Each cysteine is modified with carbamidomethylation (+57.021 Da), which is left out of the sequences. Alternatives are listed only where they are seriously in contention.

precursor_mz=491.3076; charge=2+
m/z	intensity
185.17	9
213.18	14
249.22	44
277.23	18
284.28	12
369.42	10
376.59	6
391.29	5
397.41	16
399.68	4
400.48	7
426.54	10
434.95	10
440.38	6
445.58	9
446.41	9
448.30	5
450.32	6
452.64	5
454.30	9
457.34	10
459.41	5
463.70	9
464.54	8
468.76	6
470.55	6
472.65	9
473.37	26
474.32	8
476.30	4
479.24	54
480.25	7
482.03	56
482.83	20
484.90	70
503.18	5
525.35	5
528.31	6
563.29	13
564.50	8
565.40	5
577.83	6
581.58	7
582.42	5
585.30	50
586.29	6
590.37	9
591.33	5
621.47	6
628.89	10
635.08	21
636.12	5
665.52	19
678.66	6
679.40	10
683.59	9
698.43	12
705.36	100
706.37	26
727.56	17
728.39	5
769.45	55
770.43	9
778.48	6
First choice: IVALGAPGVGK (98%)
Mods: none | Formula: C45H80N12O12 | Theoretical neutral mass: 980.6019 Da | Precursor error: -1.2 ppm | Intensity explained: 31% | Bond coverage: 8 of 10 | Neutral mass: 980.601 Da | Residues the ladder does not order: P7-G8, G10-K11
Peak annotations:
ion	m/z
y5	457.34
y6 +A	528.31
y7 +G	585.30
y8 +L	698.43
y9 +A	769.45
y10^2 +V	434.95
b2 +IV	213.18
b3 +A	284.28
b4 +L	397.41
b5 +G	454.30
b6 +A	525.35
b8 +PG	679.40
b9 +V	778.48
a2	185.17
parent-H2O^2	482.03
y7 13C	586.29
y9 13C	770.43

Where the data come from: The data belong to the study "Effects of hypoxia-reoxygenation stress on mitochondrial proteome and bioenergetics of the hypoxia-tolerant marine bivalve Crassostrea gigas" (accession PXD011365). Source organism: Magallana gigas. Proteins were proteolysed with trypsin. Expect fragment mass errors of up to 0.5 m/z.